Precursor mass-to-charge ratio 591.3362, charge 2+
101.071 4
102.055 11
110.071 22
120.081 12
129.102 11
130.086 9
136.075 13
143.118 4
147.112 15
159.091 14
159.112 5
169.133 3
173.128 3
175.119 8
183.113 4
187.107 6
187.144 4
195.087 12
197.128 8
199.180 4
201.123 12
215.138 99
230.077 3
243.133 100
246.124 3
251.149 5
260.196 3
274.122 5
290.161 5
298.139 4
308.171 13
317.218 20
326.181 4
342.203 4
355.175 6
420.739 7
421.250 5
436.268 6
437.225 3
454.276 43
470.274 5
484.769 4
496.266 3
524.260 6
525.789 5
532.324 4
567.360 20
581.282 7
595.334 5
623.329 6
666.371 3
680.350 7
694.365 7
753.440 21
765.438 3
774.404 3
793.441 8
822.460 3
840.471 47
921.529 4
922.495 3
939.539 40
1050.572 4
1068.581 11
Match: LEVSWLHGLK
Confidence in the match: 0.99
Formula: C56H88N14O14 | Calculated mass: 1180.6604 Da | Mass error: -2.2 ppm | Cleavages seen: 9 of 9 | Protein: Leucine-rich alpha-2-glycoprotein (LRG1, P02750) | Position in protein: 155-164 | Protein's organism: Homo sapiens | Measured neutral mass: 1180.658 Da | Termini: one end was not made by the enzyme | Stretches of unproven order: none
Matched peaks: 147.11: y1+, 260.20: y2+, 317.22: y3+, 454.28: y4+, 567.36: y5+, 753.44: y6+, 840.47: y7+, 420.74: y7++, 939.54: y8+, 470.27: y8++, 1068.58: y9+, 243.13: b2+, 342.20: b3+, 129.10: y1-H2O+, 130.09: y1-NH3+, 436.27: y4-H2O+, 822.46: y7-H2O+, 921.53: y8-H2O+, 1050.57: y9-H2O+, 525.79: y9-H2O++, 215.14: a2+, 159.11: internal VS-CO, 187.11: internal VS, 195.09: internal HG, 251.15: internal LH, 308.17: internal LHG, 524.26: internal SWLH, 102.06: immonium E, 110.07: immonium H, 159.09: immonium W

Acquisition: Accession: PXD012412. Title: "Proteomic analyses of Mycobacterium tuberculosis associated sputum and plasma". Species in the dataset: Mycobacterium tuberculosis and Homo sapiens. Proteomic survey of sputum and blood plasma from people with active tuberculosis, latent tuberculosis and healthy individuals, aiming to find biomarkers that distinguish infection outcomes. The sample: extract: FASP tryptic digest. The proteins underwent trypsin digestion. Acquisition: HCD on Q Exactive.